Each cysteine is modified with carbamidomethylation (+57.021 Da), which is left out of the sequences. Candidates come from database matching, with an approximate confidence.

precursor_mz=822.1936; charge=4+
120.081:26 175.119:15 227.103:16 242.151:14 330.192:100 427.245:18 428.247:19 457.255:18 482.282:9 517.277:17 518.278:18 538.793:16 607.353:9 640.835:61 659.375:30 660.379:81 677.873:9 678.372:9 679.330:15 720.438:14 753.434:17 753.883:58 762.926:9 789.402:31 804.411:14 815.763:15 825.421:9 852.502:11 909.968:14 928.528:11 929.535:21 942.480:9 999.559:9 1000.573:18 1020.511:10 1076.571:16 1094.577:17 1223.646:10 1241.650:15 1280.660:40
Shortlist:
1. AVVSHIIGTESFLLGIAAPEPDTDVSALAHVR - 0.90
Elemental formula: C147H237N39O46; Calculated monoisotopic mass: 3284.7405 Da; Bonds covered: 14 of 31; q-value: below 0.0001; From protein: Conserved protein (Rv3099c, O05777); Protein positions: 52-83; Organism: Mycobacterium tuberculosis; Order not shown by the fragments: A1-I6, G8-S11, I16-A17, P19-E20, P21-D24, S26-L28, A29-V31
What each peak is: 120.081 = F immonium, 175.119 = y1, 227.103 = internal-PE, 242.151 = internal-GIA, 482.282 = y4, 538.793 = b11-H2O++, 607.353 = b6, 640.835 = y12++, 677.873 = b13++, 678.372 = b13++ 13C, 720.438 = b7, 753.434 = y7, 753.883 = y14++, 762.926 = b15++, 789.402 = y15++, 852.502 = y8, 909.968 = y18++, 1076.571 = b11-H2O, 1094.577 = b11, 1223.646 = b12-H2O, 1241.650 = b12, 1280.660 = y12

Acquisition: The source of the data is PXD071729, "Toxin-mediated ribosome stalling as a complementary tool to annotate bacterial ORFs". This one is from Mycobacterium tuberculosis H37Rv. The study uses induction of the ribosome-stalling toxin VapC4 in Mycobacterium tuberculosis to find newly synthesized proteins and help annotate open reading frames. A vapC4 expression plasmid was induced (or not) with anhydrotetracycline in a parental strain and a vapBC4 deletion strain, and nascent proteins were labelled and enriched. The protein sample was treated with trypsin for digestion. The instrument in this experiment was Orbitrap Eclipse.